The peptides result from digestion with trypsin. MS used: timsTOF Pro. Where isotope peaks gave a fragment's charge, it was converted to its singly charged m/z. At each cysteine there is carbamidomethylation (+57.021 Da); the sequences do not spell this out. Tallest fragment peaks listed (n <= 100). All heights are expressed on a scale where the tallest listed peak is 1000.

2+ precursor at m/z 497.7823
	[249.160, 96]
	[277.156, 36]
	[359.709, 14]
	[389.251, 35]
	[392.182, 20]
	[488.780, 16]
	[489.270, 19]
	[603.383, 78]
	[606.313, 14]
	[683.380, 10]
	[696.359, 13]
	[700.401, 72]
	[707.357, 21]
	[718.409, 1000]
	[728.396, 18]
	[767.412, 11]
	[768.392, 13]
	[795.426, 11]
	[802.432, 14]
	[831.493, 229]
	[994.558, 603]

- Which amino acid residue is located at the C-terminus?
  R (arginine).

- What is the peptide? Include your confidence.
  YIDK[+86.0368]TIR, 90%

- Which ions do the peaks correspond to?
  249.160 (a2+) | 277.156 (b2+) | 359.709 (y5++) | 389.251 (y3+) | 392.182 (b3+) | 488.780 (precursor-H2O++) | 489.270 (precursor-NH3++) | 603.383 (y4+) | 606.313 (b4+) | 700.401 (y5-H2O+) | 707.357 (b5+) | 718.409 (y5+) | 802.432 (b6-H2O+) | 831.493 (y6+) | 994.558 (precursor+)

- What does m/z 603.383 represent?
  The m/z 603.383 peak is y4+, meaning the last 4 residues (KTIR), charge 1+.

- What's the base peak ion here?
  Peak m/z 718.409 -> y5+: the last 5 residues (DKTIR), charge 1+.